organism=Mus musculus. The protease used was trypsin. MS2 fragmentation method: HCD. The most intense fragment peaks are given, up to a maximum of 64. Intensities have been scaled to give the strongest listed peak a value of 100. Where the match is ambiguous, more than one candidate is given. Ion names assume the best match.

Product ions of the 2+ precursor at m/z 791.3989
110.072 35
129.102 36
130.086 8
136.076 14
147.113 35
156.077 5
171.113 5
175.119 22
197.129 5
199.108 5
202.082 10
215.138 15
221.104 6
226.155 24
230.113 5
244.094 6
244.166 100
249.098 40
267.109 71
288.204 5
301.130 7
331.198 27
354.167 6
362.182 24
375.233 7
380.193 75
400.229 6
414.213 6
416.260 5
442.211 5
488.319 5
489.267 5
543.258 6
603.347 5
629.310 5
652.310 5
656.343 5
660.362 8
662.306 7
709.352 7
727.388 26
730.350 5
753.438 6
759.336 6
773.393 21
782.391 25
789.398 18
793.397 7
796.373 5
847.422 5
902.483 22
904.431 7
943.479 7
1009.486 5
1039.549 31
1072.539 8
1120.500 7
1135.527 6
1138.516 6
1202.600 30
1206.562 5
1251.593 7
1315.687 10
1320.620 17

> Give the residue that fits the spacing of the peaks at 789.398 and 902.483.
The step is 113.085; leucine or isoleucine (L/I) has residue mass 113.084 and matches it.

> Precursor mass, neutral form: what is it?
In daltons, 1580.783, from (m/z − 1.00728) × 2.

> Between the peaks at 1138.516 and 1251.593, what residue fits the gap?
They sit 113.077 apart, and that matches leucine or isoleucine (L/I) (residue mass 113.084).

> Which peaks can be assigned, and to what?
- y1, 147.113
- y2, 244.166
- y3, 331.198
- y6, 660.362
- y7, 789.398
- y8, 902.483
- y9, 1039.549
- y10, 1202.600
- y11, 1315.687
- b2, 267.109
- b3, 380.193
- b4, 543.258
- b6, 793.397
- b8, 1009.486
- b9, 1138.516
- b10, 1251.593
- y1-H2O, 129.102
- y1-NH3, 130.086
- y2-H2O, 226.155
- b2-H2O, 249.098
- b3-H2O, 362.182
- b5-H2O, 662.306
- b7-H2O, 904.431
- b9-H2O, 1120.500
- b11-H2O, 1320.620
- precursor-H2O++, 782.391
- internal YH, 301.130
- internal HLY, 414.213
- imm H, 110.072
- imm Y, 136.076

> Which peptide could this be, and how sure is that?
{"EHLYHLESELSPK": "99%"}